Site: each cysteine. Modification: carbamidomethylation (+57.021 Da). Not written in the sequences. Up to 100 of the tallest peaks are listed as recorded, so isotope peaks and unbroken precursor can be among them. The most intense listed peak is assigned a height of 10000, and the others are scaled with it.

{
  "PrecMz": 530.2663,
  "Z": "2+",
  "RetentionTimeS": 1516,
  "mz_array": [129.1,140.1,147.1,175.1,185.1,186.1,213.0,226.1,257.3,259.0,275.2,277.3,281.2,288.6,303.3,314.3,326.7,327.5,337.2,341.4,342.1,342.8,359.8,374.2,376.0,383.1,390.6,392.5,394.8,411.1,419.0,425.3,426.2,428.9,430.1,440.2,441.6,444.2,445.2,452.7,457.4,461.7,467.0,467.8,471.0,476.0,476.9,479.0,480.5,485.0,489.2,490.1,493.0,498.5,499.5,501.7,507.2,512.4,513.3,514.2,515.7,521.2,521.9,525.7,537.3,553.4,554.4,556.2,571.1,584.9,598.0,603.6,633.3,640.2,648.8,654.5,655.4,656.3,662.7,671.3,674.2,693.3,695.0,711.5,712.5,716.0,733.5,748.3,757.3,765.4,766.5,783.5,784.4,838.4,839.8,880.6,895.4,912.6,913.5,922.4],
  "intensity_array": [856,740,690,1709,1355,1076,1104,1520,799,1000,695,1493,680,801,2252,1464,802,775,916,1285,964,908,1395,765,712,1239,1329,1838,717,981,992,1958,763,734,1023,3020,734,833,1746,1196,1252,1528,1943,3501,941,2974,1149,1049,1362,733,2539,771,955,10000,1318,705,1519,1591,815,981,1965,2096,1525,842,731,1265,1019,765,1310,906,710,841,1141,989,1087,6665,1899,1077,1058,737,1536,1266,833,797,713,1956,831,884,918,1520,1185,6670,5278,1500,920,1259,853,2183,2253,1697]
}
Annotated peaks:
| m/z | ion |
|---|---|
| 175.1 | y1 |
| 277.3 | b2 or y4++ |
| 303.3 | y2 |
| 440.2 | y3 |
| 489.2 | b4-H2O |
| 490.1 | b4-H2O M+1 |
| 507.2 | b4 |
| 521.2 | precursor-H2O++ |
| 553.4 | y4 |
| 654.5 | y5 |
| 655.4 | y5 M+1 |
| 757.3 | b6 |
| 783.5 | y6 |
| 912.6 | y7 |
Peptide candidates:
- M(+15.99)EETLHKR (confidence 0.99)
Theoretical neutral mass: 1058.5179 Da; Explained intensity: 24%; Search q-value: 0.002; Protein's organism: Arabidopsis thaliana; Precursor neutral mass: 1058.518 Da

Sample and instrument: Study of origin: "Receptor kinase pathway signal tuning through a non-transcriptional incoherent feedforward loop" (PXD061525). The sample comes from Arabidopsis thaliana. Sample conditions: treatment: CLE45 peptide; material: roots; dose: 20 nM; time: 3 h treatment; extract: anti-GFP immunoprecipitate, gel lane 15-250 kDa. Enzymatic digestion was performed using trypsin. The peptides were measured on Orbitrap Fusion. Fragments were measured at unit resolution, so match them within 0.5 m/z.